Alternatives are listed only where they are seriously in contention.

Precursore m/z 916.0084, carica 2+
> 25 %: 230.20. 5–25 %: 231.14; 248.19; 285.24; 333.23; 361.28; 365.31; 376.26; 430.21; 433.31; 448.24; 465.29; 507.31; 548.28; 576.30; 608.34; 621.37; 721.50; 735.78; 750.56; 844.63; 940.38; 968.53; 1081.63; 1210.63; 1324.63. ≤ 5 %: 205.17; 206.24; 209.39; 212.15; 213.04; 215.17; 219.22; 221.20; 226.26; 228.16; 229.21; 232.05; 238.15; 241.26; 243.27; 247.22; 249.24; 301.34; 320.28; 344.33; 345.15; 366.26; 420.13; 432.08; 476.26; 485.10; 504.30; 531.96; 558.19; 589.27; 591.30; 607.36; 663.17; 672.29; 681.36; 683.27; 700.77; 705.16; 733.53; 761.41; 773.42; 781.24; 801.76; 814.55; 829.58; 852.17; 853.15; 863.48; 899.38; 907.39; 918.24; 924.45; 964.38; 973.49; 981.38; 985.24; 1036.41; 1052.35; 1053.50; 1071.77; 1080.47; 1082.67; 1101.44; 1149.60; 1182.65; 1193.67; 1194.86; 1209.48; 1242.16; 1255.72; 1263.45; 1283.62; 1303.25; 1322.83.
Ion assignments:
m/z 376.26: y1 +K(tmt)
m/z 507.31: y2 +M
m/z 621.37: y3 +N
m/z 1081.63: b5
m/z 1210.63: b6 +E
m/z 1193.67: b6-NH3
m/z 1182.65: a6
m/z 1082.67: b5 iso1
m/z 1194.86: b6-NH3 iso1
Candidate: (tmt)-LM(ox)M(ox)SK(tmt)ENMK(tmt)
Probability: 90%
Could also be: nothing close
Mods: a TMT 6/10/11-plex tag on the N-terminus, oxidation on M2, oxidation on M3, a TMT 6/10/11-plex tag on K5 and a TMT 6/10/11-plex tag on K9
Error: +0.0 ppm
Backbone bonds with an ion: 4 of 8
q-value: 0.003
Precursor neutral mass: 1830.002 Da
Residues the ladder does not order: L1-K5

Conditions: Sample species: Mus musculus. Cleaved with trypsin. Instrument = Orbitrap Eclipse. Expect fragment mass errors of up to 0.5 m/z.